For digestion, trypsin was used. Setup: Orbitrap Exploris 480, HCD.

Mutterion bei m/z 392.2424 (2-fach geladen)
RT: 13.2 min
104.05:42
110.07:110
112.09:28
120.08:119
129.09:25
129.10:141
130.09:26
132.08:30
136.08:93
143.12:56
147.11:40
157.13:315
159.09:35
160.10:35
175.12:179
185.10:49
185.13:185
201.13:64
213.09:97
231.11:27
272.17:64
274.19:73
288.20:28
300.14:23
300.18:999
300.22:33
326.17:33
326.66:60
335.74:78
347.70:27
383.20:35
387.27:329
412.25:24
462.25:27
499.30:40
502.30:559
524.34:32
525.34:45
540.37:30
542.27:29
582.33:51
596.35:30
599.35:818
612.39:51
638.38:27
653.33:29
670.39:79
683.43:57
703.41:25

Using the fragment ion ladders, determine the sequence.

Precursor neutral mass is 782.470 Da (m/z 392.2424, charge state 2+).

y series read C-terminus first; origin at water plus a proton (19.018):
y1 175.12: +156.10 = R
y2 274.19: +99.07 = V
y3 387.27: +113.08 = L/I
y4 502.30: +115.03 = D
y5 599.35: +97.05 = P
y6 670.39: +71.04 = A
Beyond the last y ion, up to the whole peptide (MH+): 113.09 = L/I

The matched sequence, LAPDIVR, has a theoretical mass of 782.465 Da. The masses do not tell L from I, so that choice is not read from the ladders.

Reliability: 99%
Assignments:
- 112.09: imm R-NH3
- 157.13: a2
- 175.12: y1
- 185.13: b2
- 213.09: internal PD
- 274.19: y2
- 300.18: y5++
- 326.17: internal PDI
- 387.27: y3
- 502.30: y4
- 582.33: y5-NH3
- 599.35: y5
- 670.39: y6